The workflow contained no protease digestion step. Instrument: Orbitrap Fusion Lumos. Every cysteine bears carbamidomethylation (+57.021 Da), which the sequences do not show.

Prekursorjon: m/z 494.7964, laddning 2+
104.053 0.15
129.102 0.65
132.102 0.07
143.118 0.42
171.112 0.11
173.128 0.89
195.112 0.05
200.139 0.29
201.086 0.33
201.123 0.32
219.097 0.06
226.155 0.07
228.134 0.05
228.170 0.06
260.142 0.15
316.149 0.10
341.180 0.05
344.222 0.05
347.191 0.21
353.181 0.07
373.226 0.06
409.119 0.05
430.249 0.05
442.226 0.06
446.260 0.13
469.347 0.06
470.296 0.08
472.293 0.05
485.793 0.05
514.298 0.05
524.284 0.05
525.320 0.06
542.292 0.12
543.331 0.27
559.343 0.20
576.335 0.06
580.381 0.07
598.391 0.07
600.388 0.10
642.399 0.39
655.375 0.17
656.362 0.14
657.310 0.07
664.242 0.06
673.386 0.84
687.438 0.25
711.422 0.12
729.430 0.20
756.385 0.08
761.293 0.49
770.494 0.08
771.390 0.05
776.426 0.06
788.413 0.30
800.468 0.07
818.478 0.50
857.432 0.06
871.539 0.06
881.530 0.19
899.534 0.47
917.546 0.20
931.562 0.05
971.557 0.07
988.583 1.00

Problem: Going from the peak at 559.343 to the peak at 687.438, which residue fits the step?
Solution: Gap of 128.095 observed, consistent with residue mass 128.095 for lysine (K).

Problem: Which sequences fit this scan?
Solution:
* GLMKIVKEA [0.99]

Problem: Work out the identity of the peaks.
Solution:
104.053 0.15 immonium M
129.102 0.65 ?
132.102 0.07 ?
143.118 0.42 a2
171.112 0.11 b2
173.128 0.89 ?
195.112 0.05 ?
200.139 0.29 ?
201.086 0.33 y2-H2O
201.123 0.32 ?
219.097 0.06 y2
226.155 0.07 ?
228.134 0.05 ?
228.170 0.06 ?
260.142 0.15 ?
316.149 0.10 ?
341.180 0.05 ?
344.222 0.05 y6²⁺
347.191 0.21 y3
353.181 0.07 ?
373.226 0.06 int LMK
409.119 0.05 ?
430.249 0.05 b4
442.226 0.06 ?
446.260 0.13 y4
469.347 0.06 int KIVK
470.296 0.08 int IVKE
472.293 0.05 int MKIV
485.793 0.05 precursor-H2O²⁺
514.298 0.05 ?
524.284 0.05 ?
525.320 0.06 b5-H2O
542.292 0.12 ?
543.331 0.27 b5
559.343 0.20 y5
576.335 0.06 ?
580.381 0.07 ?
598.391 0.07 ?
600.388 0.10 ?
642.399 0.39 b6
655.375 0.17 ?
656.362 0.14 ?
657.310 0.07 ?
664.242 0.06 ?
673.386 0.84 ?
687.438 0.25 y6
711.422 0.12 ?
729.430 0.20 ?
756.385 0.08 ?
761.293 0.49 ?
770.494 0.08 b7
771.390 0.05 ?
776.426 0.06 ?
788.413 0.30 ?
800.468 0.07 y7-H2O
818.478 0.50 y7
857.432 0.06 ?
871.539 0.06 a8
881.530 0.19 b8-H2O
899.534 0.47 b8
917.546 0.20 ?
931.562 0.05 y8
971.557 0.07 ?
988.583 1.00 precursor

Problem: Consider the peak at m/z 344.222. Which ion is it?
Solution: m/z 344.222 = y6²⁺; the last 6 residues (KIVKEA), charge 2+.

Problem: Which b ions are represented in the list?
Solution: b2, b4, b5, b6, b7 and b8.

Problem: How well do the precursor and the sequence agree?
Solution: Theoretical m/z 494.7966; mass error -0.4 ppm.

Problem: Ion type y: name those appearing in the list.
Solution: y2, y3, y4, y5, y6, y7 and y8.